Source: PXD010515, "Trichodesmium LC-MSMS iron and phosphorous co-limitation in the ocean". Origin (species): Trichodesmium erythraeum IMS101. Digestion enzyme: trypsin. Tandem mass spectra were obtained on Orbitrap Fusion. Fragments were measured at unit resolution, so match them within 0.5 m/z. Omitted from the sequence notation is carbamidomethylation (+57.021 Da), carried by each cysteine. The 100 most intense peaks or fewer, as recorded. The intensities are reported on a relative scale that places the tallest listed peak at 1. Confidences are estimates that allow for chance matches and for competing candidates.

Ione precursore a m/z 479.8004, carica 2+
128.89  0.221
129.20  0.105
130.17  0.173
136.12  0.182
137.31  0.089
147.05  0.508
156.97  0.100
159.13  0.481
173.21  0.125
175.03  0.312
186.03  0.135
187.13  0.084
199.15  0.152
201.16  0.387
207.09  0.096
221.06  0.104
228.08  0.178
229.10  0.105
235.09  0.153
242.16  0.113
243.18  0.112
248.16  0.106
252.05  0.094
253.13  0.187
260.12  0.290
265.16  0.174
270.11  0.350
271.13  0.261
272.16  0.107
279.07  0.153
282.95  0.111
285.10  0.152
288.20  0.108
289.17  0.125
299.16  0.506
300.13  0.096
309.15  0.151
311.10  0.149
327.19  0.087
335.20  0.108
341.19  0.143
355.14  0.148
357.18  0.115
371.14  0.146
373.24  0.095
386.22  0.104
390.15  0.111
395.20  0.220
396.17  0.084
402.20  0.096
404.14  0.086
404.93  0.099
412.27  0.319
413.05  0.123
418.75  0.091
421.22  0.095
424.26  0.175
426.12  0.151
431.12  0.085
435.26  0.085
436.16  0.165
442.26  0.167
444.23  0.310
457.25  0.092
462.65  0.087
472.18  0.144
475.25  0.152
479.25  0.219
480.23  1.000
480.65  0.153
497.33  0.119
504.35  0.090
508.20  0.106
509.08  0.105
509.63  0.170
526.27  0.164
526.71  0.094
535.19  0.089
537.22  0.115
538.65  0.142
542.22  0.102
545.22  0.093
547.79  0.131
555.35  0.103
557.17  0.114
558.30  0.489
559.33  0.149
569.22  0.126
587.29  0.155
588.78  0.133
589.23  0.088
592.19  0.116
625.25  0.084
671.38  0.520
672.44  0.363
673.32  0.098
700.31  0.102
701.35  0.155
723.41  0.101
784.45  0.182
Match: SSLINALLK [99%]
Error: +0.4 ppm; Bond coverage: 6 of 8; Protein's organism: Trichodesmium erythraeum; Neutral mass: 957.586 Da; Residues the ladder does not order: L7-K9
Peak assignments:
mz,ion
147.05,y1+ or a2+
156.97,b2-H2O+
175.03,b2+
242.16,y2-H2O+
260.12,y2+ or a3+
270.11,b3-H2O+
373.24,y3+
436.16,y8++
444.23,y4+
558.30,y5+
559.33,y5+ isotope
569.22,b6-NH3+
671.38,y6+
784.45,y7+